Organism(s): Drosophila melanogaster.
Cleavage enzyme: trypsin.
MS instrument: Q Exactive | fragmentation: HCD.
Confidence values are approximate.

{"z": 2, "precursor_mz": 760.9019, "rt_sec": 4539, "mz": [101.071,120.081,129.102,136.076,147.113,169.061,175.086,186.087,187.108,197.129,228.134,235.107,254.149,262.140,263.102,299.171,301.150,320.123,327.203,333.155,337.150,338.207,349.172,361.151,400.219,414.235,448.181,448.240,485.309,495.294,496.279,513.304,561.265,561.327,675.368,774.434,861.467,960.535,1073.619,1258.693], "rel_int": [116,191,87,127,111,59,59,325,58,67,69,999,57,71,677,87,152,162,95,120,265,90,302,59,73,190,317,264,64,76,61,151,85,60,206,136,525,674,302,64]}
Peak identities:
147.11,y1
262.14,y2
349.17,y3
448.24,y4
561.33,y5
675.37,y6
774.43,y7
861.47,y8
960.54,y9
1073.62,y10
1258.69,y12
263.10,b2
320.12,b3
448.18,b4
561.27,b5
129.10,y1-H2O
235.11,a2
186.09,GQ internal
187.11,VS internal
228.13,NI internal
299.17,GQI internal
301.15,SVN internal
327.20,VNI internal
333.16,FGQ internal
400.22,VSVN internal
414.24,SVNI internal
101.07,immonium Q
120.08,immonium F
Proposed peptides:
1. DFGQIVSVNIVSDK - 99%
PTMs: none
Chemical formula: C67H109N17O23
Calculated mass: 1519.7882 Da
Mass error: +0.7 ppm
Bonds covered: 12 of 13
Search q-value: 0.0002
From protein: Heterogeneous nuclear ribonucleoprotein 87F (Hrb87F, P48810)